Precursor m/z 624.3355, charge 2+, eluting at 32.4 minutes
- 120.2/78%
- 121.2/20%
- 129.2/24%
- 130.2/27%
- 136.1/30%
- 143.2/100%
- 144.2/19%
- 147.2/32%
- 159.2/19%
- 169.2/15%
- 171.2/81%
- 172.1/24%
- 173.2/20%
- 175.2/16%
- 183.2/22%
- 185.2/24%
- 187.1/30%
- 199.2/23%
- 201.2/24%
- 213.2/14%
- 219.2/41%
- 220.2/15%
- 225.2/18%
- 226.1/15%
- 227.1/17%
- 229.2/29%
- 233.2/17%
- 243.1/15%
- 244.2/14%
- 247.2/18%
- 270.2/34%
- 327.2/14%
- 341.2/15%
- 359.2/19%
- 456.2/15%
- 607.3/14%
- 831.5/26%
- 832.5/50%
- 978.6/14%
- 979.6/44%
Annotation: y_1 +K at 147.2 | y_3 +LV at 359.2 | y_8 at 831.5 | y_9 +F at 978.6 | b_2 +GI at 171.2 | b_3 +V at 270.2 | y_1-18 at 129.2 | y_1-17 at 130.2 | y_2-17 at 229.2 | b_5-18 at 456.2 | a_2 at 143.2 | immonium F at 120.2
Sequence: GIVFGDDANLVK - moderate, 80%
Precursor neutral mass: 1246.656 Da

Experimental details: Species: Apis mellifera. The sample: material: hemocytes; extract: cell-surface tryptic shaving peptides. The digestion used trypsin. Which instrument and fragmentation? Orbitrap Exploris 240 and HCD. Fragment masses are of low resolution, good to about 0.5 m/z.